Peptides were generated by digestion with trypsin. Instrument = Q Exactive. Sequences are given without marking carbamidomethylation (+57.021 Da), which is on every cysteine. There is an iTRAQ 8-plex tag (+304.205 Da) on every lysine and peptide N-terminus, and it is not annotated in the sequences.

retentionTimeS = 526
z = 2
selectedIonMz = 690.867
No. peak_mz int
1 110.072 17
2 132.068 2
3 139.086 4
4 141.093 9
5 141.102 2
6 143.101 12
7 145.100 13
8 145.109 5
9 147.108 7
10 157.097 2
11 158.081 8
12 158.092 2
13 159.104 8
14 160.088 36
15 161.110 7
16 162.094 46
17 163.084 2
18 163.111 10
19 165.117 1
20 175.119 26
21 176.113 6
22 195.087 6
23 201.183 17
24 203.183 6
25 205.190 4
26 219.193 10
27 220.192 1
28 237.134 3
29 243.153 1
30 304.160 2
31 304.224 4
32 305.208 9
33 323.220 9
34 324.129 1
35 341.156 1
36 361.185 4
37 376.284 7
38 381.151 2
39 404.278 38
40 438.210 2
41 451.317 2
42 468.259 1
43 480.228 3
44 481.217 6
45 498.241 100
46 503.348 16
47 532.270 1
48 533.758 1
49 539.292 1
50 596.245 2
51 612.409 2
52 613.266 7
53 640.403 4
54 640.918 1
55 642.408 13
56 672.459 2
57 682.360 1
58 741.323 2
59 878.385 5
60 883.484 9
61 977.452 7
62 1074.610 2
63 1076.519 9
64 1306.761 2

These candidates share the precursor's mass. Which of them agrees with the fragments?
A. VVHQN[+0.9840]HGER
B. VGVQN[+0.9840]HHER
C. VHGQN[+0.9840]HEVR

Best fit: A
A count of matched b and y ions gives 13 for A, 5 for B and 3 for C.

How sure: 99%
Peak identities:
immonium H	110.072
y1-NH3	158.092
y1	175.119
internal HG	195.087
internal VH	237.134
y2	304.160
internal HGE	324.129
y3	361.185
a1	376.284
internal HQN[+0.9840]	381.151
b1	404.278
y4-H2O	480.228
y4-NH3	481.217
y4	498.241
b2	503.348
b7²⁺	539.292
y5-NH3	596.245
a3	612.409
y5	613.266
b3	640.403
precursor-NH3²⁺	682.360
y6	741.323
y7	878.385
b5	883.484
y8	977.452